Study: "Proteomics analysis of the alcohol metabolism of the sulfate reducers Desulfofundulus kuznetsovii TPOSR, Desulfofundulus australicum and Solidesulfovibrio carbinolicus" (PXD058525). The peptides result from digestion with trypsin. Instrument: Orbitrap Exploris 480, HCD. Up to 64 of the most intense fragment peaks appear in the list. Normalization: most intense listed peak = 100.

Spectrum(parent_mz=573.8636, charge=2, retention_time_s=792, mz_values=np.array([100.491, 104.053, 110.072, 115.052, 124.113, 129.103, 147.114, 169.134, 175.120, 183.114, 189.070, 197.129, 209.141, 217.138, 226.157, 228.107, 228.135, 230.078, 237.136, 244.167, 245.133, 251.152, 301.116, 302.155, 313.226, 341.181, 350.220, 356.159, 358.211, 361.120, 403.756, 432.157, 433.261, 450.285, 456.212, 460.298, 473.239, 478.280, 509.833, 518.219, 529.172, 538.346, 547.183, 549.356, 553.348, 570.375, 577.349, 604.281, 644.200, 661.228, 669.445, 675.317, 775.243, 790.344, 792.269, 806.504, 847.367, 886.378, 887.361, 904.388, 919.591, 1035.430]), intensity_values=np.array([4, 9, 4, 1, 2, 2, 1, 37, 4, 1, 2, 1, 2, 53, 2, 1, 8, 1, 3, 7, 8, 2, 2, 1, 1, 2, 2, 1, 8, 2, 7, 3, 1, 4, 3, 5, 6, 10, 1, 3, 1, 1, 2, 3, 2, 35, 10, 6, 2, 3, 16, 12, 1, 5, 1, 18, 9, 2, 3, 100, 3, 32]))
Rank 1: AGVLHVPLGKR
P(correct): 99%
Precursor mass error: +8.1 ppm | Cleavages seen: 7 of 10 | Source protein: Large ribosomal subunit protein uL1 (rplA, A0A4P6HIM8) | Location: 168-178 | Precursor neutral mass: 1145.713 Da | Residues the ladder does not order: P7-K10
Interpreted peaks: 175.120: y1; 570.375: y5; 669.445: y6; 806.504: y7; 403.756: y7^2; 919.591: y8; 460.298: y8^2; 509.833: y9^2; 538.346: y10^2; 228.135: b3; 478.280: b5; 577.349: b6; 553.348: y5-17; 450.285: a5; 549.356: a6; 350.220: internal VLH; 110.072: Imm-H
Probable second peptide in the scan: IMGGDAMDNPK, charge 2, m/z 574.76; its peaks: 147.114: y1; 244.167: y2; 245.133: b2; 302.155: b3; 358.211: y3; 473.239: y4; 604.281: y5; 675.317: y6; 790.344: y7; 847.367: y8; 904.388: y9; 1035.430: y10